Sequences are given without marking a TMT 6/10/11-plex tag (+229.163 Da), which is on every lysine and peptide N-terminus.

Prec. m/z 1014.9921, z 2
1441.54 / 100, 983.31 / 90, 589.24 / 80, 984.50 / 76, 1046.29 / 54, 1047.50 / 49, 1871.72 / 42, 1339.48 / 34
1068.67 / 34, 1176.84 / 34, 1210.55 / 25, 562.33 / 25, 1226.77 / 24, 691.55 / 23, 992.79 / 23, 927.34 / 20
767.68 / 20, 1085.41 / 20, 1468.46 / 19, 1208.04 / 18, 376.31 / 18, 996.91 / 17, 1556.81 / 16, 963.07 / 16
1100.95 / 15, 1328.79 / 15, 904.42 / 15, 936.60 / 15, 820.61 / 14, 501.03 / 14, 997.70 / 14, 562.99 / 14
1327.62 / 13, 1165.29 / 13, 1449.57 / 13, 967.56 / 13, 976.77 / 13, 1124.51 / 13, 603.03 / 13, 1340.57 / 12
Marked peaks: y1+ +K 376.31; y2+ +W 562.33; y3+ +E 691.55; y4+ +E 820.61; y5+ +Y 983.31; y7+ +QD 1226.77; y8+ +T 1327.62; b3+ +DED 589.24; b7+ 1046.29; b10-H2O+ 1449.57
Peptide: DEDLTQDYEEWK
Certainty: confident, 99%
Alternative assignments: none close
Formula: C84[13C]8H135N17[15N]2O32 | Monoisotopic mass: 2027.9730 Da | Precursor mass error: -1.6 ppm | Bonds covered: 8 of 11 | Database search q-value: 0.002 | Species: Homo sapiens

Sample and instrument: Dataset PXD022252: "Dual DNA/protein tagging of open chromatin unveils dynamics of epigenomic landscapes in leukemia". Sample species: Homo sapiens. Recorded for this sample: material: nuclear lysate; extract: streptavidin enrichment of biotin-tagged chromatin proteins. The enzyme used for digestion was trypsin. The instrument in this experiment was LTQ Orbitrap; ions were fragmented by CID. MS2 resolution: low (0.5 m/z tolerance).